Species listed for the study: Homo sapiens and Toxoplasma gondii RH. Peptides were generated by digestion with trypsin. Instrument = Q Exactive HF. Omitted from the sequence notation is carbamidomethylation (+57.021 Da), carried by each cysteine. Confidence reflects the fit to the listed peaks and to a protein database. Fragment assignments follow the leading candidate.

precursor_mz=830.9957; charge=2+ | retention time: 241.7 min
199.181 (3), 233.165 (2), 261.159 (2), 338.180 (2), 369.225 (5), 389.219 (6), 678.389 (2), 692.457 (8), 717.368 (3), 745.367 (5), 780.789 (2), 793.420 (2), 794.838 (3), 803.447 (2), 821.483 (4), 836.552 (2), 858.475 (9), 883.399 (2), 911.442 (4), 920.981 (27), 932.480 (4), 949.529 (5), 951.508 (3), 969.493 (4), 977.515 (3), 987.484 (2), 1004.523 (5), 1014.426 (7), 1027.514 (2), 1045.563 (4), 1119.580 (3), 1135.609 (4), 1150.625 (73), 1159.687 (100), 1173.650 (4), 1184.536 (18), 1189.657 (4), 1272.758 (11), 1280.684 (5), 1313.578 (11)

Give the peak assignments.
369.225 (y3) | 692.457 (y6) | 821.483 (y7) | 949.529 (y8) | 1159.687 (y10) | 1272.758 (y11) | 261.159 (b2) | 389.219 (b3) | 233.165 (a2)

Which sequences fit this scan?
{"FIQLPIQEPLLPPR": "high"}